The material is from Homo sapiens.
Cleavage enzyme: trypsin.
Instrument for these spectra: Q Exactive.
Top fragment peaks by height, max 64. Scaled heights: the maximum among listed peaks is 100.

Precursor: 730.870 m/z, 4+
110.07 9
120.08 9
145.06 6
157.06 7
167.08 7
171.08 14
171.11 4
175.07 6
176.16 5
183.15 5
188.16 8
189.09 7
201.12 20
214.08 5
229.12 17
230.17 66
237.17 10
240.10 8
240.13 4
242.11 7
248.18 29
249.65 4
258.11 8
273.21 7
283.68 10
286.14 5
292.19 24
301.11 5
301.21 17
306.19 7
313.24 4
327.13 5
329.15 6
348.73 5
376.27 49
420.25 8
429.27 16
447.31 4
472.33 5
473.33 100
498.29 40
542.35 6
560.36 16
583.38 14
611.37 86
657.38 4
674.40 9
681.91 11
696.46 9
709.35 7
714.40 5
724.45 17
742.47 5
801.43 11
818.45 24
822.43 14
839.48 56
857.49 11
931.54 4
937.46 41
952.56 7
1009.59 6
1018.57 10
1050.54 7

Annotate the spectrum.
y1: 376.27
y2: 473.33
y2^2: 237.17
y3: 560.36
y4: 674.40
y6: 818.45
y7: 931.54
y8: 1018.57
b1: 301.21
b2: 429.27
b4: 709.35
b5: 822.43
b6: 937.46
b7: 1050.54
y3-H2O: 542.35
y4-NH3: 657.38
y5-NH3: 714.40
y6-NH3: 801.43
b3-H3PO4: 498.29
b4-H3PO4: 611.37
b5-H3PO4: 724.45
b6-H3PO4: 839.48
b7-H3PO4: 952.56
b8-H3PO4: 1009.59
a1: 273.21
GS internal: 145.06
SS-H2O internal: 157.06
ST-H2O internal: 171.08
LG internal: 171.11
SS internal: 175.07
ST internal: 189.09
SL internal: 201.12
ID internal: 229.12
DLG internal: 286.14
intact tag: 230.17

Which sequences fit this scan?
(+229.16)-AQS(+79.97)LIDLGSSSSTSSTASLSGNSPK(+229.16) (confidence 99%)